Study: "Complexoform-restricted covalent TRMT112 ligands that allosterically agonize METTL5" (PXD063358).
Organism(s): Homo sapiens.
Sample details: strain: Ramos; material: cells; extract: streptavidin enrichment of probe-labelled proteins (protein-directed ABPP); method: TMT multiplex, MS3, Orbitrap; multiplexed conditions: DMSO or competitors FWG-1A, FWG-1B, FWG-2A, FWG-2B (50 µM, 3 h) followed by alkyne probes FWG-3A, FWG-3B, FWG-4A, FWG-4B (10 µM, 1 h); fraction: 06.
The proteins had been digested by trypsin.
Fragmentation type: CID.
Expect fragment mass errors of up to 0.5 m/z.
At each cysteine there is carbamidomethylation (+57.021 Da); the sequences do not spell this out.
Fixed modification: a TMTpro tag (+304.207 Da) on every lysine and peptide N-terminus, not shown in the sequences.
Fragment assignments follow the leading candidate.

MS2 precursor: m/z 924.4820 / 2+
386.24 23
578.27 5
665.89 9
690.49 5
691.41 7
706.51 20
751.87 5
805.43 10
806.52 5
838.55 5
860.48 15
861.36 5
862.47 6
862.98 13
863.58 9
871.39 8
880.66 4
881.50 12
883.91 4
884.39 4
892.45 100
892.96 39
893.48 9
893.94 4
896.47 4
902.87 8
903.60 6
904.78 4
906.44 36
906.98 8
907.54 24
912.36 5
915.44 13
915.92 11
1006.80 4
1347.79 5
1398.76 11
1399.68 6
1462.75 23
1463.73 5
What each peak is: 386.24: y3 +PNR, 860.48: b5, 1347.79: b10, 1462.75: b11 +D, 1398.76: y13-NH3, 915.44: p-H2O²⁺, 861.36: b5+i, 1399.68: y13-NH3+i, 1463.73: b11+i
Candidate: QNLAEM[Oxidation]GLAVDPNR
Conf.: 60%
Could also be: something else, 40%